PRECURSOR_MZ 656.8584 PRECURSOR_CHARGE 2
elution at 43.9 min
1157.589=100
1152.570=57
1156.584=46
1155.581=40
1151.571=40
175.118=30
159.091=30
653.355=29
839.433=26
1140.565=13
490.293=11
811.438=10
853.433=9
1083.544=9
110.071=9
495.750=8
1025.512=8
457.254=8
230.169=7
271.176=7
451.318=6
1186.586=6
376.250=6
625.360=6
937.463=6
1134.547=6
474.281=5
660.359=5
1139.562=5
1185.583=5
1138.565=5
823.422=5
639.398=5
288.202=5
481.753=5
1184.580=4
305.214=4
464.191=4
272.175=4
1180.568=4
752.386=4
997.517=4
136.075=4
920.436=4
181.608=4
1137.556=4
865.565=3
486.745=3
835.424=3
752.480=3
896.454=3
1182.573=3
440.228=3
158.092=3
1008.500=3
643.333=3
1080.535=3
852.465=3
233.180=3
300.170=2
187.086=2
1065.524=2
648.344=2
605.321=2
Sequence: [+304.2071]-ANYWWLR (99%)
Chemical formula: C58[13C]7H90N14[15N]2O13
Intensity explained: 34%
Bond coverage: 6 of 6
Neutral mass: 1311.702 Da
Fragment assignments:
immonium Y 136.075
y1-NH3 158.092
immonium W 159.091
y1 175.118
y2-NH3 271.176
y2 288.202
tag ion 305.214
b1 376.250
y3-NH3 457.254
internal-NYW 464.191
y3 474.281
b2 490.293
a3 625.360
y4-NH3 643.333
precursor-NH3++ 648.344
b3 653.355
y4 660.359
a4 811.438
y5 823.422
b4 839.433
y6-NH3 920.436
y6 937.463
a5 997.517
b5 1025.512

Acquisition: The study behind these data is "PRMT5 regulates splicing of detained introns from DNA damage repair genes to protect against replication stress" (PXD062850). Source organism: Homo sapiens. The study asks why Merkel cell carcinoma cells are sensitive to PRMT5 inhibition. Cells were treated with a PRMT5 inhibitor for 4, 8 or 12 days and profiled by multiplexed TMT proteomics, alongside CRISPR screening and transcriptome analysis of detained intron splicing. Recorded for this sample: material: Merkel cell carcinoma cells. The protease used was trypsin. Instrument = Orbitrap Eclipse; fragmentation = HCD.